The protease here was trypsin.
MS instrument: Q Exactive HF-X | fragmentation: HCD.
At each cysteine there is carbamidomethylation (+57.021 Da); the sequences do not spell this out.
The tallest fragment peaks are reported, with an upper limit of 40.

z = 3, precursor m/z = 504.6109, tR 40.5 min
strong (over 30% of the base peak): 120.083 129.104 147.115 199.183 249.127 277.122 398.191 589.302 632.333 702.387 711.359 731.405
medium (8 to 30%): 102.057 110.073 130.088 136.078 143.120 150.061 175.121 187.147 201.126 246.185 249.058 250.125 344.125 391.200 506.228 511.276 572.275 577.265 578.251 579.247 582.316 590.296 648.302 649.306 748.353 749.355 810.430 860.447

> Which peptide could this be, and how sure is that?
#1 IM(ox)HIAEVLNNDVK	99%

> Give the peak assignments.
immonium E 102.057; immonium H 110.073; y1-H2O 129.104; y1-NH3 130.088; y1 147.115; y2 246.185; int(NND) 344.125; b3 398.191; b4 511.276; y5-NH3 572.275; b5 582.316; y5 589.302; y6 702.387; b6 711.359; b7 810.430
Further peaks fit a co-eluting peptide: HYYNIGIAADTDR [z=3] - y1 175.121; y3 391.200; y4 506.228; y5 577.265; y6 648.302; b6 748.353